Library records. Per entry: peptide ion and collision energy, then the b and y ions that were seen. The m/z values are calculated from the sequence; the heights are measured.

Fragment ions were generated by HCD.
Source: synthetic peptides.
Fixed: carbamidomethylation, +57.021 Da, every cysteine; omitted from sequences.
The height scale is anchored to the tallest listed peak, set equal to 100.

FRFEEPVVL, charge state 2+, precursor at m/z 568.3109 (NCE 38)
mz = 132.102, i = 18, assignment = y(1);
mz = 231.170, i = 26, assignment = y(2);
mz = 304.177, i = 9, assignment = b(2);
mz = 355.169, i = 5, assignment = b(5)²⁺;
mz = 403.695, i = 11, assignment = b(6)²⁺;
mz = 451.245, i = 4, assignment = b(3);
mz = 580.288, i = 24, assignment = b(4);
mz = 709.330, i = 100, assignment = b(5);
mz = 806.383, i = 21, assignment = b(6);
mz = 905.452, i = 74, assignment = b(7);
mz = 1004.520, i = 7, assignment = b(8)

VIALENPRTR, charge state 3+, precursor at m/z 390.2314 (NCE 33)
mz = 175.119, i = 12, assignment = y(1);
mz = 213.160, i = 6, assignment = b(2);
mz = 265.164, i = 6, assignment = y(4)²⁺;
mz = 276.167, i = 3, assignment = y(2);
mz = 322.185, i = 15, assignment = y(5)²⁺;
mz = 386.707, i = 6, assignment = y(6)²⁺;
mz = 443.249, i = 16, assignment = y(7)²⁺;
mz = 478.767, i = 100, assignment = y(8)²⁺;
mz = 529.320, i = 4, assignment = y(4);
mz = 535.309, i = 20, assignment = y(9)²⁺;
mz = 643.363, i = 2, assignment = y(5);
mz = 772.406, i = 3, assignment = y(6)

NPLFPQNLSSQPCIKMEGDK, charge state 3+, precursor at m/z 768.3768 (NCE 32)
mz = 147.113, i = 21, assignment = y(1);
mz = 212.103, i = 56, assignment = b(2);
mz = 262.140, i = 14, assignment = y(2);
mz = 319.161, i = 17, assignment = y(3);
mz = 325.187, i = 100, assignment = b(3);
mz = 448.204, i = 14, assignment = y(4);
mz = 472.255, i = 27, assignment = b(4);
mz = 539.257, i = 29, assignment = y(9)²⁺;
mz = 579.244, i = 24, assignment = y(5);
mz = 646.802, i = 4, assignment = y(11)²⁺;
mz = 697.367, i = 4, assignment = b(6);
mz = 707.339, i = 26, assignment = y(6);
mz = 746.860, i = 4, assignment = y(13)²⁺;
mz = 803.882, i = 6, assignment = y(14)²⁺;
mz = 811.410, i = 13, assignment = b(7);
mz = 820.423, i = 14, assignment = y(7);
mz = 862.943, i = 10, assignment = b(15)²⁺;
mz = 867.911, i = 7, assignment = y(15)²⁺;
mz = 916.438, i = 74, assignment = y(16)²⁺;
mz = 924.494, i = 7, assignment = b(8);
mz = 980.454, i = 9, assignment = y(8);
mz = 989.972, i = 23, assignment = y(17)²⁺;
mz = 1077.507, i = 82, assignment = y(9);
mz = 1098.558, i = 6, assignment = b(10);
mz = 1205.565, i = 5, assignment = y(10);
mz = 1292.597, i = 17, assignment = y(11);
mz = 1379.629, i = 22, assignment = y(12);
mz = 1492.713, i = 4, assignment = y(13);
mz = 1606.756, i = 8, assignment = y(14)

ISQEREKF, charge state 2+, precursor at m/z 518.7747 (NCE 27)
mz = 166.086, i = 22, assignment = y(1);
mz = 201.123, i = 33, assignment = b(2);
mz = 294.181, i = 22, assignment = y(2);
mz = 418.717, i = 22, assignment = y(6)²⁺;
mz = 436.235, i = 33, assignment = b(7)²⁺;
mz = 462.233, i = 100, assignment = y(7)²⁺;
mz = 579.325, i = 11, assignment = y(4);
mz = 708.367, i = 22, assignment = y(5);
mz = 743.368, i = 22, assignment = b(6);
mz = 836.426, i = 56, assignment = y(6);
mz = 871.463, i = 22, assignment = b(7);
mz = 923.458, i = 100, assignment = y(7)

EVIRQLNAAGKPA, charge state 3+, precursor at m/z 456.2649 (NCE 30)
mz = 187.108, i = 100, assignment = y(2);
mz = 222.134, i = 2, assignment = y(5)²⁺;
mz = 229.118, i = 11, assignment = b(2);
mz = 257.653, i = 2, assignment = y(6)²⁺;
mz = 315.203, i = 6, assignment = y(3);
mz = 372.224, i = 39, assignment = y(4);
mz = 427.248, i = 3, assignment = b(7)²⁺;
mz = 443.261, i = 29, assignment = y(5);
mz = 498.303, i = 8, assignment = b(4);
mz = 513.296, i = 9, assignment = y(10)²⁺;
mz = 514.298, i = 22, assignment = y(6);
mz = 569.838, i = 21, assignment = y(11)²⁺;
mz = 626.362, i = 17, assignment = b(5);
mz = 628.341, i = 15, assignment = y(7);
mz = 739.446, i = 10, assignment = b(6);
mz = 853.489, i = 5, assignment = b(7)

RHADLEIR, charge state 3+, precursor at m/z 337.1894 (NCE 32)
mz = 147.587, i = 64, assignment = b(2)²⁺;
mz = 175.119, i = 66, assignment = y(1);
mz = 183.106, i = 12, assignment = b(3)²⁺;
mz = 240.619, i = 76, assignment = b(4)²⁺;
mz = 288.203, i = 100, assignment = y(2);
mz = 294.167, i = 91, assignment = b(2);
mz = 365.204, i = 14, assignment = b(3);
mz = 417.246, i = 61, assignment = y(3);
mz = 480.231, i = 88, assignment = b(4);
mz = 530.330, i = 41, assignment = y(4);
mz = 593.315, i = 8, assignment = b(5);
mz = 645.357, i = 29, assignment = y(5)

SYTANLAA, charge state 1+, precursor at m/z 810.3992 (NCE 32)
mz = 251.103, i = 59, assignment = b(2);
mz = 352.150, i = 84, assignment = b(3);
mz = 423.187, i = 28, assignment = b(4);
mz = 537.230, i = 38, assignment = b(5);
mz = 650.314, i = 100, assignment = b(6)

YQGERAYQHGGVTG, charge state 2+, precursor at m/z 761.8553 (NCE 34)
mz = 177.087, i = 14, assignment = y(2);
mz = 292.129, i = 12, assignment = b(2);
mz = 349.151, i = 3, assignment = b(3);
mz = 434.701, i = 2, assignment = b(7)²⁺;
mz = 498.730, i = 3, assignment = b(8)²⁺;
mz = 527.257, i = 13, assignment = y(6);
mz = 567.260, i = 20, assignment = b(9)²⁺;
mz = 595.771, i = 45, assignment = b(10)²⁺;
mz = 624.281, i = 100, assignment = b(11)²⁺;
mz = 634.294, i = 4, assignment = b(5);
mz = 673.815, i = 27, assignment = b(12)²⁺;
mz = 680.324, i = 3, assignment = y(13)²⁺;
mz = 705.331, i = 8, assignment = b(6);
mz = 724.339, i = 4, assignment = b(13)²⁺;
mz = 868.395, i = 13, assignment = b(7);
mz = 996.453, i = 67, assignment = b(8);
mz = 1045.517, i = 2, assignment = y(10);
mz = 1133.512, i = 18, assignment = b(9);
mz = 1190.534, i = 2, assignment = b(10);
mz = 1231.581, i = 9, assignment = y(12);
mz = 1247.555, i = 3, assignment = b(11)

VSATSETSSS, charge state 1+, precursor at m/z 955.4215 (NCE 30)
mz = 187.108, i = 23, assignment = b(2);
mz = 193.082, i = 41, assignment = y(2);
mz = 258.145, i = 28, assignment = b(3);
mz = 280.114, i = 27, assignment = y(3);
mz = 359.193, i = 100, assignment = b(4);
mz = 381.162, i = 62, assignment = y(4);
mz = 446.225, i = 17, assignment = b(5);
mz = 510.204, i = 28, assignment = y(5);
mz = 575.267, i = 84, assignment = b(6);
mz = 597.236, i = 39, assignment = y(6);
mz = 676.315, i = 80, assignment = b(7);
mz = 698.284, i = 33, assignment = y(7);
mz = 763.347, i = 28, assignment = b(8)

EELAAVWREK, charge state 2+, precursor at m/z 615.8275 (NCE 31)
mz = 147.113, i = 6, assignment = y(1);
mz = 259.092, i = 69, assignment = b(2);
mz = 276.155, i = 4, assignment = y(2);
mz = 372.177, i = 24, assignment = b(3);
mz = 394.724, i = 9, assignment = y(6)²⁺;
mz = 430.243, i = 16, assignment = y(7)²⁺;
mz = 432.257, i = 12, assignment = y(3);
mz = 443.214, i = 8, assignment = b(4);
mz = 486.785, i = 36, assignment = y(8)²⁺;
mz = 514.251, i = 9, assignment = b(5);
mz = 551.306, i = 7, assignment = y(9)²⁺;
mz = 613.319, i = 2, assignment = b(6);
mz = 618.336, i = 65, assignment = y(4);
mz = 717.404, i = 62, assignment = y(5);
mz = 788.441, i = 100, assignment = y(6);
mz = 859.478, i = 91, assignment = y(7);
mz = 955.500, i = 4, assignment = b(8);
mz = 972.562, i = 42, assignment = y(8);
mz = 1084.542, i = 6, assignment = b(9)

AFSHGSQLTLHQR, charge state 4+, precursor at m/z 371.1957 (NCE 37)
mz = 175.119, i = 52, assignment = y(1);
mz = 219.113, i = 2, assignment = b(2);
mz = 220.622, i = 44, assignment = y(3)²⁺;
mz = 277.164, i = 5, assignment = y(4)²⁺;
mz = 303.178, i = 49, assignment = y(2);
mz = 327.688, i = 4, assignment = y(5)²⁺;
mz = 328.186, i = 2, assignment = y(8)³⁺;
mz = 384.230, i = 2, assignment = y(6)²⁺;
mz = 392.879, i = 3, assignment = y(10)³⁺;
mz = 440.236, i = 100, assignment = y(3);
mz = 520.286, i = 2, assignment = y(9)²⁺;
mz = 553.320, i = 58, assignment = y(4);
mz = 588.815, i = 2, assignment = y(10)²⁺;
mz = 654.368, i = 62, assignment = y(5);
mz = 767.452, i = 19, assignment = y(6);
mz = 895.511, i = 2, assignment = y(7);
mz = 982.543, i = 2, assignment = y(8);
mz = 1039.564, i = 7, assignment = y(9)

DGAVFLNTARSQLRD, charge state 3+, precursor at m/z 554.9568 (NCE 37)
mz = 134.045, i = 9, assignment = y(1);
mz = 173.056, i = 48, assignment = b(2);
mz = 244.093, i = 43, assignment = b(3);
mz = 290.146, i = 2, assignment = y(2);
mz = 343.161, i = 5, assignment = b(4);
mz = 423.233, i = 2, assignment = y(7)²⁺;
mz = 473.757, i = 3, assignment = y(8)²⁺;
mz = 530.778, i = 15, assignment = y(9)²⁺;
mz = 531.289, i = 8, assignment = y(4);
mz = 587.320, i = 35, assignment = y(10)²⁺;
mz = 618.321, i = 5, assignment = y(5);
mz = 660.855, i = 100, assignment = y(11)²⁺;
mz = 710.389, i = 42, assignment = y(12)²⁺;
mz = 745.907, i = 7, assignment = y(13)²⁺;
mz = 774.422, i = 3, assignment = y(6)